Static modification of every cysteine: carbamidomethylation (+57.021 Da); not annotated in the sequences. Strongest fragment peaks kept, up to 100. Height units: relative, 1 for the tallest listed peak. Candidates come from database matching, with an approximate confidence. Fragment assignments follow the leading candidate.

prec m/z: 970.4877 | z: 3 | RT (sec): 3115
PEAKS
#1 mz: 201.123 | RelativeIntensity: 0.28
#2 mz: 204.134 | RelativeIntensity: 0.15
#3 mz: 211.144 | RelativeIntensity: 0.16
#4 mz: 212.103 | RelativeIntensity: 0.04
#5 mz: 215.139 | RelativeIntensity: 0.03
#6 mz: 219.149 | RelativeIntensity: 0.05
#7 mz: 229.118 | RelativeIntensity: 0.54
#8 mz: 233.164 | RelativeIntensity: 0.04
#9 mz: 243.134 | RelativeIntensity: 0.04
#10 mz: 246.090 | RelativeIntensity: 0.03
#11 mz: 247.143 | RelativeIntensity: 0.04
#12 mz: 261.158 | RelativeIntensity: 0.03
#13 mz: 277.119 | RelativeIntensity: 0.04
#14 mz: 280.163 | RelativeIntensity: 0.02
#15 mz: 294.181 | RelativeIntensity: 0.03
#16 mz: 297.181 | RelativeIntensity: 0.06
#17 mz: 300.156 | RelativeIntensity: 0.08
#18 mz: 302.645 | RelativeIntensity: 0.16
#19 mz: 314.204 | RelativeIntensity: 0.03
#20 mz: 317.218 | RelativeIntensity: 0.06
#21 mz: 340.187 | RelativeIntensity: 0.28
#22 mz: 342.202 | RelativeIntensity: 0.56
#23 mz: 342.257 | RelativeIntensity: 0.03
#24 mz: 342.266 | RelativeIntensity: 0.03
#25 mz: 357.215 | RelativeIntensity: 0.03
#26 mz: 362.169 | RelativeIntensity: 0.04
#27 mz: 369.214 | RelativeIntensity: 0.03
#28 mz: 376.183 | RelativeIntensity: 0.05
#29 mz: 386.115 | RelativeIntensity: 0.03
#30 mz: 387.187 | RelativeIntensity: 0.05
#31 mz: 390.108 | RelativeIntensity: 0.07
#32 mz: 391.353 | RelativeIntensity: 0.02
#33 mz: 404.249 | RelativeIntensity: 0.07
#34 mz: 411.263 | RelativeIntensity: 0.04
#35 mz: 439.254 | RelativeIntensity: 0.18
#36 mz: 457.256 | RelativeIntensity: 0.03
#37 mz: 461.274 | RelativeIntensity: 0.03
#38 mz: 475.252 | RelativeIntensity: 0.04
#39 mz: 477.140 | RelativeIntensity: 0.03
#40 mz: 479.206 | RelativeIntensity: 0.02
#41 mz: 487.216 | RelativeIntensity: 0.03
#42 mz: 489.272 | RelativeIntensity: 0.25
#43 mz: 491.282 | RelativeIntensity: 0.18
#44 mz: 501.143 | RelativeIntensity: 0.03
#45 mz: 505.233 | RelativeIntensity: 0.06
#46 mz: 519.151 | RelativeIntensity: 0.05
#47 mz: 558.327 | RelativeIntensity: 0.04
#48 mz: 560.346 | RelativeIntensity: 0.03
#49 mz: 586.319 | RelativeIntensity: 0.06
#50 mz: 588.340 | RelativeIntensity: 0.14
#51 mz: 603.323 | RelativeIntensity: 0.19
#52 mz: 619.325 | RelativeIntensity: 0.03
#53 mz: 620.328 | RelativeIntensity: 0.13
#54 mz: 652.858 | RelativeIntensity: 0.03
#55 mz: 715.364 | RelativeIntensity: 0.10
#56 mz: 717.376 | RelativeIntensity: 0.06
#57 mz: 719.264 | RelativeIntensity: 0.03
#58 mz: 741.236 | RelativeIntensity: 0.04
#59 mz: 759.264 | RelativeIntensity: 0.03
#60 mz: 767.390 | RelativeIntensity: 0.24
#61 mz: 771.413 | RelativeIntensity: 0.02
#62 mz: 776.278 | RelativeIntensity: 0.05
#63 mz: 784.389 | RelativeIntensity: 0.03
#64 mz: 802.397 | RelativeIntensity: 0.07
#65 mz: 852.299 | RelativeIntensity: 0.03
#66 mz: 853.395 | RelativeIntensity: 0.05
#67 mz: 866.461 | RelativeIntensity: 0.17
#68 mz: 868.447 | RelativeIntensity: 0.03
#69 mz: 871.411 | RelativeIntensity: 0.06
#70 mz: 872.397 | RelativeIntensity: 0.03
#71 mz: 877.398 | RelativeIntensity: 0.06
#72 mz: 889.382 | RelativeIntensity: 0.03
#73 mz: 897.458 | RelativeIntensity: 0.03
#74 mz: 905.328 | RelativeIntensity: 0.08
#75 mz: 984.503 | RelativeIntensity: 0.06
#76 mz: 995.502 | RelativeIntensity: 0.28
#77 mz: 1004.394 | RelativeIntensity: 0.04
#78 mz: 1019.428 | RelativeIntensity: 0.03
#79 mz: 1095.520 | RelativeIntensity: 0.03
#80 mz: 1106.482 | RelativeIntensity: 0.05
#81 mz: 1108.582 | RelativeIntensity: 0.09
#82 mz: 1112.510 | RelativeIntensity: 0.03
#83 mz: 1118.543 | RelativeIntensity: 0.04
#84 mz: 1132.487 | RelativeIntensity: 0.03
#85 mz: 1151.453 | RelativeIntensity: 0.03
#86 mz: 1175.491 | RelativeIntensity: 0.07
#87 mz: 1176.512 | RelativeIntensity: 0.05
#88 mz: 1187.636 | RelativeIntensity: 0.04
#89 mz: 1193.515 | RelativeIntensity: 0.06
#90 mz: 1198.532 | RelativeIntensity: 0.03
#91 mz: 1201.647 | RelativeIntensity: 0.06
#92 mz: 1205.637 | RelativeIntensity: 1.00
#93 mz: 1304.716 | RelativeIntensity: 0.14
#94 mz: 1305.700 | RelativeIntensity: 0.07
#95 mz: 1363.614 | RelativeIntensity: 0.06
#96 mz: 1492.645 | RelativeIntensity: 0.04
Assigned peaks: {"1205.637": "y11", "342.202": "b3", "229.118": "b2", "340.187": "PIE internal", "995.502": "y9", "201.123": "a2", "489.272": "b4", "767.390": "y7", "603.323": "y11^2+", "439.254": "EIVP internal", "491.282": "y5", "866.461": "y8", "211.144": "PI internal", "204.134": "y2", "1304.716": "y12", "588.340": "b5", "620.328": "y6", "715.364": "PIEVFE internal", "1108.582": "y10", "300.156": "LGE internal", "390.108": "CND internal", "404.249": "y4", "1175.491": "b10-18", "717.376": "b6", "317.218": "y3", "586.319": "PIEVF internal", "1193.515": "b10", "1363.614": "b12", "376.183": "FVE internal", "387.187": "SLGE internal", "519.151": "ECND internal", "219.149": "FV-28 internal", "1106.482": "b9", "243.134": "EI internal", "1492.645": "b13", "233.164": "LF-28 internal", "247.143": "FV internal", "277.119": "FE internal", "1187.636": "y11-18", "477.140": "CNDS internal", "215.139": "EI-28 internal", "560.346": "a5", "461.274": "a4", "261.158": "LF internal", "652.858": "y12^2+", "314.204": "a3"}
Best hit: DLLFVECNDSLGEIVPIEVFESSIGK, 0.99
PTMs: only the fixed ones; Calculated mass: 2908.4416 Da; Precursor error: -0.1 ppm; Intensity explained: 76%; Bond coverage: 20 of 25; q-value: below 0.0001; Source protein: Filamin (EmuJ_000859700, A0A068YFL8); Position in protein: 699-724; Observed mass: 2908.441 Da; Order not fixed by the main ion series: D1-L2, C7-D9, L11-G12, G25-K26

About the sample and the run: Species sampled: Echinococcus multilocularis. Vesicle tissue lysed in 8 M urea, reduced, alkylated, short SDS-PAGE, lane cut into five slices, in-gel trypsin digestion; nanoLC C18 40-min gradient on Q Exactive, data-dependent top-10 label-free acquisition. The sample: material: metacestode vesicle tissue; method: nanoLC C18, Q Exactive, data-dependent label-free. The protein sample was treated with trypsin for digestion. Dissociation method: HCD.